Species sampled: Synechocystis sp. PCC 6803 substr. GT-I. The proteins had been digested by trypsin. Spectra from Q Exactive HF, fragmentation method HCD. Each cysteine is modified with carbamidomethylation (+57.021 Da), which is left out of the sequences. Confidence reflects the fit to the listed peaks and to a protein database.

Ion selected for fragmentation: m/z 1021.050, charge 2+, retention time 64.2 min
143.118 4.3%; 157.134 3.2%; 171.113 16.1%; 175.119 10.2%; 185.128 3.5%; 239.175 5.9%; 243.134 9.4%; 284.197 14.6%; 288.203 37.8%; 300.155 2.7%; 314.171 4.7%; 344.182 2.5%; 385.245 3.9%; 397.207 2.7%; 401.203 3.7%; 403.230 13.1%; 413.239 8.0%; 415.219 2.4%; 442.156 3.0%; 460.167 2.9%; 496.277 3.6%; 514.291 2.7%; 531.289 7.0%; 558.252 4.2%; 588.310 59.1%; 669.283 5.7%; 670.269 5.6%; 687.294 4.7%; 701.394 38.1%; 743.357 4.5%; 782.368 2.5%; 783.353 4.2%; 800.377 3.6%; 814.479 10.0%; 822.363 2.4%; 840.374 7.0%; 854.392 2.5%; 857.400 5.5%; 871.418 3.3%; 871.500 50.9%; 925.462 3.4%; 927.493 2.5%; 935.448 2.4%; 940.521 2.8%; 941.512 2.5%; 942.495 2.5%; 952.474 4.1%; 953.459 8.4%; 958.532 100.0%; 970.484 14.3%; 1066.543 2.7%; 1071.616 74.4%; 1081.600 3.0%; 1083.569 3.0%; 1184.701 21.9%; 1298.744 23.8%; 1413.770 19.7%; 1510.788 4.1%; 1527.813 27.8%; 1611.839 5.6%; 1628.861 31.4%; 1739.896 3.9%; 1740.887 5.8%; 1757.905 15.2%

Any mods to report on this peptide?
No.

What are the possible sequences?
1. VAIETNDNLLSGLLGQDLR: confident, 99%

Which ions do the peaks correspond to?
143.118	a2
157.134	int AI-CO
171.113	b2
175.119	y1
185.128	int AI
243.134	int IE
284.197	b3
288.203	y2
314.171	int AIE
344.182	int IET
385.245	a4
403.230	y3
413.239	b4
415.219	int AIET
460.167	int ETND
496.277	b5-H2O
514.291	b5
531.289	y4
588.310	y5
701.394	y6
743.357	b7
814.479	y7
840.374	b8-NH3
857.400	b8
871.500	y8
940.521	y9-H2O
941.512	y9-NH3
942.495	a9
952.474	b9-H2O
953.459	b9-NH3
958.532	y9
970.484	b9
1066.543	b10-NH3
1071.616	y10
1083.569	b10
1184.701	y11
1298.744	y12
1413.770	y13
1527.813	y14
1611.839	y15-NH3
1628.861	y15
1739.896	y16-H2O
1740.887	y16-NH3
1757.905	y16

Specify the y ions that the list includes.
y1, y2, y3, y4, y5, y6, y7, y8, y9, y10, y11, y12, y13, y14, y15 and y16.

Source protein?
Ferredoxin (slr0148, P74447), residues 40 to 58.